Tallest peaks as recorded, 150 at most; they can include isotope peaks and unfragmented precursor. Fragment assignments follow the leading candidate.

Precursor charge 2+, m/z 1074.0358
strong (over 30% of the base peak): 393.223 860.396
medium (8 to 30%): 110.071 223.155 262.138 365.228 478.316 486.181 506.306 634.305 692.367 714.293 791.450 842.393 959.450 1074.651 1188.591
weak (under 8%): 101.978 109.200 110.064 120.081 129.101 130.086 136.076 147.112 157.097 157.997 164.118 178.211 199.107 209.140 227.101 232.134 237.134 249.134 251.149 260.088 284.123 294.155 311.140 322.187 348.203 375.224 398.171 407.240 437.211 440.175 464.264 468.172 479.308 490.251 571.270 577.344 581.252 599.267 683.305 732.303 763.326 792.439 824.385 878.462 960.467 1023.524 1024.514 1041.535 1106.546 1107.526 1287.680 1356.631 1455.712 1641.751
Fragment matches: 147.112 -> y1+ +K | 262.138 -> y2+ +D | 375.224 -> y3+ +L | 490.251 -> y4+ +D | 634.305 -> y6+ +GS | 860.396 -> y8+ +PE | 959.450 -> y9+ +V | 1106.546 -> y10+ +F | 1356.631 -> y12+ +SY | 1455.712 -> y13+ +V | 1641.751 -> y15+ +AD | 1024.514 -> y19++ | 157.097 -> b2+ +VG | 393.223 -> b4+ +VH | 506.306 -> b5+ +I | 577.344 -> b6+ +A | 692.367 -> b7+ +D | 791.450 -> b8+ +V | 878.462 -> b9+ +S | 1041.535 -> b10+ +Y | 1188.591 -> b11+ +F | 1287.680 -> b12+ +V | 130.086 -> y1-NH3+ | 842.393 -> y8-H2O+ | 1023.524 -> b10-H2O+ | 129.101 -> a2+ | 365.228 -> a4+ | 478.316 -> a5+ | 199.107 -> internal PE-CO | 209.140 -> internal VH-CO | 223.155 -> internal HI-CO | 227.101 -> internal PE | 237.134 -> internal VH | 251.149 -> internal HI | 260.088 -> internal GSD | 284.123 -> internal PEG | 294.155 -> internal GVH | 311.140 -> internal YF | 322.187 -> internal HIA | 398.171 -> internal SYF | 407.240 -> internal GVHI | 437.211 -> internal HIAD | 486.181 -> internal PEGSD | 599.267 -> internal PEGSDL | 110.071 -> imm(H) | 120.081 -> imm(F) | 136.076 -> imm(Y)
Sequence: VGVHIADVSYFVPEGSDLDK
Confidence in the match: 99%
Mods: none | Chemical formula: C97H147N23O32 | Calculated monoisotopic mass: 2146.0582 Da | Measured neutral mass: 2146.057 Da | Residues the ladder does not order: V3-H4, P13-E14, G15-S16

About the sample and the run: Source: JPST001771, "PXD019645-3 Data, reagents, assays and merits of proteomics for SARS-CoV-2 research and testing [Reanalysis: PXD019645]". The sample: material: cells. Proteins were subjected to digestion with trypsin. The experiment used Orbitrap Fusion Lumos as its mass spectrometer.